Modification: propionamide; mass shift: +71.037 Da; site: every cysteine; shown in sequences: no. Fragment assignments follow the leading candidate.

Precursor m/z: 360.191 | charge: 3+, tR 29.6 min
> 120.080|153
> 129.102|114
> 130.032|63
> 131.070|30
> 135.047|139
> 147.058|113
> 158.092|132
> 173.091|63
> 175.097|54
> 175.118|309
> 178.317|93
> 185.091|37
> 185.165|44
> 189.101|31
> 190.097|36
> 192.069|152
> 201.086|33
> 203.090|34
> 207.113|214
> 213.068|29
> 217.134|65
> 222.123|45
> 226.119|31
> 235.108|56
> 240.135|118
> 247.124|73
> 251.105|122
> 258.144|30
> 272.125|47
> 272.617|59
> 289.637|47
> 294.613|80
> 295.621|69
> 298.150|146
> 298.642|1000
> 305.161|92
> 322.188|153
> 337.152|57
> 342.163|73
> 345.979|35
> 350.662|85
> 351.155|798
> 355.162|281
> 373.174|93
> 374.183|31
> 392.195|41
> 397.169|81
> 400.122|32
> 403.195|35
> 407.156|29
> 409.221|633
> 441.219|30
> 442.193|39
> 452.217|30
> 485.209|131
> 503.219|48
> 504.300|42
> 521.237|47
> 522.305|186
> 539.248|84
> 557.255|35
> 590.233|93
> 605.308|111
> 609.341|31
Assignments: y3 (409.221), y1 (175.118), b3-H2O (355.162), y4 (522.305), imm F (120.080), y2 (322.188), y1-NH3 (158.092), b2-H2O (240.135), b3 (373.174), y2-NH3 (305.161), b5-H2O (539.248), y4-H2O (504.300), y3-NH3 (392.195), b5 (557.255), y5 (609.341), b4-H2O (452.217), b2 (258.144)
Ranking:
1) EKDPSLSFR (99%)
Modifications: none; Theoretical neutral mass: 1077.5455 Da; Intensity explained: 33%; Bonds covered: 7 of 8; Precursor neutral mass: 1077.551 Da; Order taken from the database: E1-K2

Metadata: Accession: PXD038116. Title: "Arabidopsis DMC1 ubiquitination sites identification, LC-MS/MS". The sample: organism: Arabidopsis thaliana; material: recombinant DMC1 protein purified from Escherichia coli; treatment: in vitro ubiquitination assay. Cleavage enzyme: trypsin. Mass spectrometer used: Orbitrap Fusion Lumos.